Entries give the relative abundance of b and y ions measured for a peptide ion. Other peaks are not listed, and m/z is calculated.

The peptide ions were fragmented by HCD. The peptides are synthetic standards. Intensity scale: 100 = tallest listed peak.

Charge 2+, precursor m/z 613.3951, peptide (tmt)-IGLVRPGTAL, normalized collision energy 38
132.102 10 y1
203.139 19 y2
304.187 3 y3
343.254 60 b1
384.768 59 b5^2+
400.276 21 b2
433.295 2 b6^2+
458.261 49 y5
461.805 5 b7^2+
512.329 12 b8^2+
513.360 52 b3
547.848 25 b9^2+
612.428 48 b4
713.430 14 y7
768.529 8 b5
826.515 10 y8
883.536 100 y9
1023.651 3 b8

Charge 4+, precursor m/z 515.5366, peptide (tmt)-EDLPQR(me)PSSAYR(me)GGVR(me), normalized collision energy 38
189.135 23 y1
345.224 3 y3
359.213 5 b1
359.865 5 y10^3+
402.246 25 y4
447.251 4 y8^2+
474.240 74 b2
490.767 11 y9^2+
491.608 8 y13^3+
491.780 11 b6^2+
529.302 100 y14^3+
539.294 88 y10^2+
540.306 8 b7^2+
553.300 5 b12^3+
567.645 9 y15^3+
587.324 43 b3
591.314 5 b14^3+
624.337 7 b15^3+
627.338 11 b9^2+
662.857 22 b10^2+
744.388 10 b11^2+
812.435 7 b5

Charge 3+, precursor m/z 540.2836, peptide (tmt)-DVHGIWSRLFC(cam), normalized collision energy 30
179.048 18 y1
291.166 50 b3^2+
319.677 100 b4^2+
345.197 27 b1
376.219 21 b5^2+
444.266 29 b2
469.258 6 b6^2+
581.324 12 b3
588.293 6 y9^2+
590.825 6 b8^2+
637.827 7 y10^2+
638.346 15 b4
647.367 14 b9^2+
682.334 26 y5
720.901 18 b10^2+
751.430 8 b5
868.413 73 y6
981.497 13 y7
1038.519 26 y8

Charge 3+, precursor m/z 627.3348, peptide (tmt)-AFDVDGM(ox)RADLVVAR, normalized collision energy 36
175.119 68 y1
246.156 7 y2
301.207 21 b1
345.224 14 y3
444.293 11 y4
448.276 14 b2
450.275 14 y8^2+
552.303 29 y10^2+
557.377 57 y5
563.303 100 b3
659.351 11 y12^2+
662.371 14 b4
672.404 21 y6
718.856 7 b11^2+
743.441 32 y7
768.390 7 b12^2+
777.398 96 b5
817.924 4 b13^2+
834.419 18 b6

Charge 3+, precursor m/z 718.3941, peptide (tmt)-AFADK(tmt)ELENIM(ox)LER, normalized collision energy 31
175.119 83 y1
301.207 31 b1
304.162 5 y2
417.246 8 y3
448.276 13 b2
496.302 12 b5^2+
519.313 7 b3
560.824 50 b6^2+
564.281 3 y4
617.366 28 b7^2+
634.340 100 b4
677.365 5 y5
681.887 53 b8^2+
738.909 65 b9^2+
760.421 77 y10^2+
791.408 10 y6
795.451 44 b10^2+
817.935 5 y11^2+
853.453 5 y12^2+
868.968 27 b11^2+
920.451 5 y7
925.510 9 b12^2+
926.987 14 y13^2+
990.032 29 b13^2+
1033.535 8 y8
1162.577 3 y9

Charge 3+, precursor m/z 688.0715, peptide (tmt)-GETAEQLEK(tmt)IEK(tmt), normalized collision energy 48
287.192 52 b1
376.276 80 y1
416.234 100 b2
488.334 9 y4^2+
505.318 45 y2
517.282 78 b3
588.319 68 b4
609.397 3 y6^2+
618.402 35 y3
717.362 84 b5
722.906 5 b9^2+
845.420 66 b6
958.504 16 b7
975.660 3 y4
1087.547 17 b8

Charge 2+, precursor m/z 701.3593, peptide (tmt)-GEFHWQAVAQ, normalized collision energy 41
147.076 13 y1
159.095 94 imm(W)
218.114 12 y2
287.192 3 b1
416.234 37 b2
443.724 57 b5^2+
507.753 84 b6^2+
543.272 35 b7^2+
563.303 79 b3
700.362 100 b4
886.441 7 b5
1014.500 3 b6
1085.537 1 b7

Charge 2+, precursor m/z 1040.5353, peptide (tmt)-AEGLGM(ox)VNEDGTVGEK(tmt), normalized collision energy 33
301.207 51 b1
376.276 100 y1
430.250 83 b2
487.271 40 b3
505.318 20 y2
562.340 94 y3
600.355 51 b4
657.377 29 b5
661.408 26 y4
762.456 6 y5
804.412 11 b6
819.477 91 y6
903.481 6 b7
934.504 14 y7
1017.524 3 b8
1063.547 6 y8
1177.590 11 y9
1261.593 9 b10
1276.658 3 y10

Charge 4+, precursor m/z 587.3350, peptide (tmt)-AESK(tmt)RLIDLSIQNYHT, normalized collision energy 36
120.066 2 y1
257.124 29 y2
301.207 2 b1
344.219 5 b5^3+
420.188 3 y3
430.250 4 b2
437.774 2 b4^2+
457.950 74 b8^3+
495.645 3 b9^3+
515.824 2 b5^2+
524.656 30 b10^3+
534.231 2 y4
562.350 39 b11^3+
605.036 81 b12^3+
628.908 2 b7^2+
643.051 100 b13^3+
662.289 2 y5
686.422 16 b8^2+
697.405 13 b14^3+
742.964 4 b9^2+
786.480 24 b10^2+
843.022 15 b11^2+
862.405 1 y7
907.051 18 b12^2+
964.073 28 b13^2+
975.489 3 y8

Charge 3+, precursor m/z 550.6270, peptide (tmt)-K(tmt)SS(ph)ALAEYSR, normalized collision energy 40
175.119 100 y1
262.151 6 y2
294.218 21 b1^2+
337.734 12 b2^2+
425.214 33 y3
513.293 7 b5^2+
548.812 7 b6^2+
554.257 10 y4
613.333 6 b7^2+
625.294 19 y5
738.378 13 y6
809.415 16 y7

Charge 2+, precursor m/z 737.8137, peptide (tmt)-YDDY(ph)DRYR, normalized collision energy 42
175.119 100 y1
338.182 88 y2
393.234 38 b1
494.283 44 y3
508.260 85 b2
569.226 19 b6^2+
623.287 97 b3
650.758 11 b7^2+
852.340 16 y5
866.317 12 b4
967.367 12 y6
981.344 39 b5
1082.394 10 y7
1300.508 12 b7

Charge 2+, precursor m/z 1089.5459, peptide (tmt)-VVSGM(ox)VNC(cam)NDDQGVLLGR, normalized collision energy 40
175.119 25 y1
232.140 13 y2
329.239 100 b1
345.224 11 y3
428.307 44 b2
458.309 13 y4
515.339 23 b3
557.377 5 y5
572.361 28 b4
614.398 13 y6
719.396 7 b5
742.457 93 y7
818.464 3 b6
857.484 42 y8
932.507 2 b7
972.511 5 y9
1086.554 8 y10
1246.584 5 y11
1360.627 6 y12
1459.696 6 y13

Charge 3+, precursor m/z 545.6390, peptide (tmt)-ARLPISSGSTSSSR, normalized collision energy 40
175.119 100 y1
229.158 61 b2^2+
262.151 9 y2
285.700 9 b3^2+
301.207 8 b1
334.226 15 b4^2+
349.183 9 y3
390.768 8 b5^2+
434.284 11 b6^2+
436.215 19 y4
457.308 7 b2
477.800 7 b7^2+
506.311 18 b8^2+
537.263 18 y5
549.827 24 b9^2+
600.351 20 b10^2+
624.295 12 y6
643.867 15 b11^2+
681.316 30 y7
687.383 7 b12^2+
730.899 12 b13^2+
768.348 34 y8
855.380 66 y9
968.464 9 y10
1065.517 19 y11
1178.601 5 y12